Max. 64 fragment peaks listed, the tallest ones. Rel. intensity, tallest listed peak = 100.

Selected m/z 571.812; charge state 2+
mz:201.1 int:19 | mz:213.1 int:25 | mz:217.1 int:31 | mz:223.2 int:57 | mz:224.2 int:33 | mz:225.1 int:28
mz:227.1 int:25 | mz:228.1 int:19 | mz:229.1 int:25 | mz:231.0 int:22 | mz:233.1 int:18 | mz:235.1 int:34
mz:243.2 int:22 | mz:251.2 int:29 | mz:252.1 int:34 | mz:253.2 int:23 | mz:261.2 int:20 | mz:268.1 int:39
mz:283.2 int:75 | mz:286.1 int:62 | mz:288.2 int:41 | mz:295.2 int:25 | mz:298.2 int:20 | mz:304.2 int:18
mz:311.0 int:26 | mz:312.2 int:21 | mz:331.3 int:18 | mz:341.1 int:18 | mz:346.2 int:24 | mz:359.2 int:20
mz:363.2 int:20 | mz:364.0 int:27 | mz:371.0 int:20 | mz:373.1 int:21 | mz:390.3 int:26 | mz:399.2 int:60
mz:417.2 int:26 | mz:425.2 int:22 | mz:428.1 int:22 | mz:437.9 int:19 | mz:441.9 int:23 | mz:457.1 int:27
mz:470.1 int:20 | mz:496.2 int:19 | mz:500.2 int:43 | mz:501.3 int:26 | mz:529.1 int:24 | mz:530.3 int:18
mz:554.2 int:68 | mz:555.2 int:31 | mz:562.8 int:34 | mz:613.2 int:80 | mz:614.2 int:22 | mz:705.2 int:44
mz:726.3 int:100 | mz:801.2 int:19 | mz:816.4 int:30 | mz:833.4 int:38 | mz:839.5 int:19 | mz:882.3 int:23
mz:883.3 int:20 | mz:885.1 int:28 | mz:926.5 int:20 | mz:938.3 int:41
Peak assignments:
  312.2 y2
  399.2 y3
  500.2 y4
  613.2 y5
  726.3 y6
  839.5 y7
  926.5 y8
  217.1 b2
  417.2 b4
  286.1 b3-H2O
  562.8 precursor-H2O^2+
  614.2 y5 iso1
Ranking:
- DTSILITSHR | almost certain, 99%
Calculated mass: 1141.6091 Da | Share of listed intensity explained: 27% | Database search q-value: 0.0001 | Source protein: ABC transporter ATP-binding protein YtrB (ytrB, O34641) | Residues: 177-186 | Organism: Bacillus subtilis | Measured neutral mass: 1141.609 Da | Stretches of unproven order: D1-T2, H9-R10

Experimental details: Species sampled: Bacillus subtilis subsp. subtilis NCIB 3610 = ATCC 6051 = DSM 10. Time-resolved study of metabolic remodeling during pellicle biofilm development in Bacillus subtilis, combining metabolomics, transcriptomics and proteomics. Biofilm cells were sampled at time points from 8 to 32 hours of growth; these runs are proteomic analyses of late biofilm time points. Experimental condition: strain: NCIB 3610; material: pellicle biofilm cells; time: 32 h. The protease used was trypsin. How were the ions fragmented? By HCD. Fragments were measured at unit resolution, so match them within 0.5 m/z.